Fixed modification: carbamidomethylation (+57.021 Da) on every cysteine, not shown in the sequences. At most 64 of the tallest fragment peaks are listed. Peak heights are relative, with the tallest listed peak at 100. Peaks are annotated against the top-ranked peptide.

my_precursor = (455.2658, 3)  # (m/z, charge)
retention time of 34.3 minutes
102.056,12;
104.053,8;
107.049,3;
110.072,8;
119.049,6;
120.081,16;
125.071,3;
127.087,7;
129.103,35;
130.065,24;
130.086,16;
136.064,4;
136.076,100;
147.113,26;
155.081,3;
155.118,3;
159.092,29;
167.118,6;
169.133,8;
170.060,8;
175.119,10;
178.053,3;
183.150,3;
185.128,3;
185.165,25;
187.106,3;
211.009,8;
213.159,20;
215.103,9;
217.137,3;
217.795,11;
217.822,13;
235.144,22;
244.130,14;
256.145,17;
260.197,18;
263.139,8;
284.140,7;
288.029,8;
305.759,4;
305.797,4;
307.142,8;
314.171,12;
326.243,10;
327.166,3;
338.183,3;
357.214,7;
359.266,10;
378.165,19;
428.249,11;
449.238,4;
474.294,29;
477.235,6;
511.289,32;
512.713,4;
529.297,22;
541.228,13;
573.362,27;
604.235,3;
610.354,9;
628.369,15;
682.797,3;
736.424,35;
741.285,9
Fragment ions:
147.11 → y1
260.20 → y2
359.27 → y3
474.29 → y4
573.36 → y5
736.42 → y6
244.13 → b2
357.21 → b3
428.25 → b4
529.30 → b5
628.37 → b6
129.10 → y1-H2O
130.09 → y1-NH3
511.29 → b5-H2O
256.15 → b5-H2O++
610.35 → b6-H2O
185.13 → internal-LA
185.17 → internal-VL-CO
187.11 → internal-VD-CO
213.16 → internal-VL
215.10 → internal-VD
235.14 → internal-VY-CO
263.14 → internal-VY
314.17 → internal-VDV
378.17 → internal-YVD
477.24 → internal-VYVD
136.08 → immonium Y
Assignment: KDLATVYVDVLK
Reliability: very high, 99%
Share of listed intensity explained: 66%
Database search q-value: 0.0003
Organism: Homo sapiens
Observed mass: 1362.776 Da
Stretches of unproven order: K1-D2

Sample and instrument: The specimen is from Homo sapiens. The sample: material: HDL from plasma; clinical group: healthy control (potential kidney donor). Digestion protease: trypsin. Tandem mass spectra were obtained on Q Exactive.